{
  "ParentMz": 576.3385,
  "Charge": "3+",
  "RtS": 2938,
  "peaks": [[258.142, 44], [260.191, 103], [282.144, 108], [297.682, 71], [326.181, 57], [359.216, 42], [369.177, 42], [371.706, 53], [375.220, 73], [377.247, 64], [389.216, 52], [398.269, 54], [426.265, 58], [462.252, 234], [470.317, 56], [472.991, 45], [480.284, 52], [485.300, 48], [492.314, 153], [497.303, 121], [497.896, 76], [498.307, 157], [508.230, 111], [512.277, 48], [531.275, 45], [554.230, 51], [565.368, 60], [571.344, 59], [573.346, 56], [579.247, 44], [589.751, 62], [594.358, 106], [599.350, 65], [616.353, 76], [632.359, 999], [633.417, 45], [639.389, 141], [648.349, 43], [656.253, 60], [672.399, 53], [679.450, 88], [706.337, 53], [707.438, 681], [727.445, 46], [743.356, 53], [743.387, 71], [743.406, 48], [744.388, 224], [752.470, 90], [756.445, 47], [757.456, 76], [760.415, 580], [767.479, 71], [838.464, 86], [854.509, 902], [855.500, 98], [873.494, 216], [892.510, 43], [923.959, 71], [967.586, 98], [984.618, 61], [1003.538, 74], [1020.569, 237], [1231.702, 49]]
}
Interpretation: SKPIAPIFLQGLSDLK - 0.99
Modifications: none
Monoisotopic mass: 1726.0029 Da
Mass error: -5.3 ppm
Matched intensity: 66%
Bond coverage: 11 of 15
Protein: Myosin light chain kinase, smooth muscle (Mylk, Q6PDN3)
Protein's organism: Mus musculus
Measured neutral mass: 1725.994 Da
Peak labels:
- y2, 260.191
- y3, 375.220
- y4, 462.252
- y6, 632.359
- y7, 760.415
- y8, 873.494
- y9, 1020.569
- y14++, 756.445
- b4, 426.265
- b5, 497.303
- b6, 594.358
- b6++, 297.682
- b7, 707.438
- b8, 854.509
- b9, 967.586
- y7-NH3, 743.387
- y7-H2O++, 371.706
- y8-H2O, 855.500
- y9-NH3, 1003.538
- b5-NH3, 480.284
- a7, 679.450
- int. GLS, 258.142
- int. FLQ, 389.216
- int. PIAPI, 492.314
- int. PIFLQ, 599.350

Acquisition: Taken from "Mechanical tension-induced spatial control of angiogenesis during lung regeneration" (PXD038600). Sample from Mus musculus. Conditions of this sample: strain: C57BL/6; material: lung; extract: extracellular matrix. Digestion enzyme: trypsin. MS/MS acquired on Q Exactive HF.